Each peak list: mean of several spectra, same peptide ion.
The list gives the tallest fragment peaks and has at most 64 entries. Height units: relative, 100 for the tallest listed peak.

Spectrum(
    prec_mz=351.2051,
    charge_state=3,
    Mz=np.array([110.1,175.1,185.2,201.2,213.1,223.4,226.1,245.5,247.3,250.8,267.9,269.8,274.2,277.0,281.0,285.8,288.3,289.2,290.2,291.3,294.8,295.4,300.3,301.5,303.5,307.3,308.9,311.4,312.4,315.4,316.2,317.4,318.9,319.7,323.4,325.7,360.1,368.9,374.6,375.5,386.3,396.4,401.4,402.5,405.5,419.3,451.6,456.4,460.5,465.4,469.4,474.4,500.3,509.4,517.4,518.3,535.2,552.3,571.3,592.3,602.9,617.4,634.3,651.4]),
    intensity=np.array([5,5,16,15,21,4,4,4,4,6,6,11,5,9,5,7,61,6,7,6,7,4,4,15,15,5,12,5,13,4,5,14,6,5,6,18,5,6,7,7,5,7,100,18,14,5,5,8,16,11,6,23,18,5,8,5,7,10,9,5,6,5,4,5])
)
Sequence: NQHATVLIR
Confidence: 0.99
Chemical formula: C45H78N16O13
Calculated mass: 1050.5934 Da
Backbone bonds with an ion: 6 of 8
Species: Escherichia coli
Order not shown by the fragments: N1-Q2, H3-A4
Annotation: 110.1 [imm(H)], 175.1 [y1], 201.2 [y3^2+], 277.0 [b5^2+], 288.3 [y2], 301.5 [y5^2+], 317.4 [b6-18^2+], 401.4 [y3], 402.5 [y3 13C], 405.5 [y7^2+], 460.5 [y8-18^2+], 500.3 [y4], 552.3 [b5], 651.4 [b6]

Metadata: The sample is from Escherichia coli. Fragmentation mode: CID. Fragment m/z values are accurate only to about 0.5.